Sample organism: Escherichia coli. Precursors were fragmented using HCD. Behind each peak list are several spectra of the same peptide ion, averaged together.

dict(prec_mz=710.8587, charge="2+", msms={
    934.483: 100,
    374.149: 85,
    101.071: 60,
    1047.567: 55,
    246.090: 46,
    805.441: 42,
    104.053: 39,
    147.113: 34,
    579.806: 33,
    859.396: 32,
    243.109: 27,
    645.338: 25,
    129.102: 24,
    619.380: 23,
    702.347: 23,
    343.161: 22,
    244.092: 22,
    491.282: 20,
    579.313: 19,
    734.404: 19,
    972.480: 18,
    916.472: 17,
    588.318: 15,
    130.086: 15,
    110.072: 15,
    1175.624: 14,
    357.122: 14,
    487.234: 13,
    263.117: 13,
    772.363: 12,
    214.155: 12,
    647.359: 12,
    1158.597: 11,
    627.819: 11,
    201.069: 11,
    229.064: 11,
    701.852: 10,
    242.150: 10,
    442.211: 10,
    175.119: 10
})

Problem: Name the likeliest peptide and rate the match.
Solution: MNQIEADKSGTVK (prob. 99%)

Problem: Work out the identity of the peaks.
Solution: imm. Q 101.07; imm. M 104.05; y1-H2O+ 129.10; y1-NH3+ 130.09; y1+ 147.11; int QI-CO 214.16; b2-NH3+ 229.06; int QI 242.15; int NQ 243.11; b2+ 246.09; b3-NH3+ 357.12; b3+ 374.15; b4+ 487.23; y5+ 491.28; y11-H2O++ 579.31; y11-NH3++ 579.81; y11++ 588.32; y6+ 619.38; y12++ 645.34; p-H2O++ 701.85; p-NH3++ 702.35; y7+ 734.40; y8+ 805.44; y9-H2O+ 916.47; y9+ 934.48; y10+ 1047.57; y11-NH3+ 1158.60; y11+ 1175.62

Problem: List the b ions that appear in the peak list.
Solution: b2, b3 and b4.